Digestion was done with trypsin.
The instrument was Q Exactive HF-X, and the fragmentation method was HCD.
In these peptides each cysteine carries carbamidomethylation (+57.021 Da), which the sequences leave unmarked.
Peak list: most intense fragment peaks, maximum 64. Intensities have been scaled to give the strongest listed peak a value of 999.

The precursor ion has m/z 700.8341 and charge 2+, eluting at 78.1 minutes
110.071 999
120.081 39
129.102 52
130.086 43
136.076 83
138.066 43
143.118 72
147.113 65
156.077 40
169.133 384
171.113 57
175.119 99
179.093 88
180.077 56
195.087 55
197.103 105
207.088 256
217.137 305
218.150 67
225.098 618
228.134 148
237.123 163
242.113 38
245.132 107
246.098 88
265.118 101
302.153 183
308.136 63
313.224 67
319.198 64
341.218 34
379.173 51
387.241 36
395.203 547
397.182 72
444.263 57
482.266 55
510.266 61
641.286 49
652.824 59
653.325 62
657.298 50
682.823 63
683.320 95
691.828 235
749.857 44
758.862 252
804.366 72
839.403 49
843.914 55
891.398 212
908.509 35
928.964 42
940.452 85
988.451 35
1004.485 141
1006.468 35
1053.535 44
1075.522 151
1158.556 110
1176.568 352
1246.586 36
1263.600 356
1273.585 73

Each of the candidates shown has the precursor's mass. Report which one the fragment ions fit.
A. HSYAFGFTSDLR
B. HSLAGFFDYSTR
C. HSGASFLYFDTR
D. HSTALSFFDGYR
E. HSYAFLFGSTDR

Choice D, HSTALSFFDGYR. Matched fragment ions of the b and y series: 4 for A, 5 for B, 4 for C, 13 for D and 4 for E.

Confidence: confident
Interpreted peaks:
110.07 H immonium
120.08 F immonium
136.08 Y immonium
175.12 y1
197.10 a2
207.09 b2-H2O
225.10 b2
308.14 b3-H2O
379.17 b4-H2O
395.20 y3
397.18 b4
510.27 b5
657.30 y5
691.83 parent-H2O++
804.37 y6
891.40 y7
988.45 b9-H2O
1004.49 y8
1006.47 b9
1075.52 y9
1158.56 y10-H2O
1176.57 y10
1263.60 y11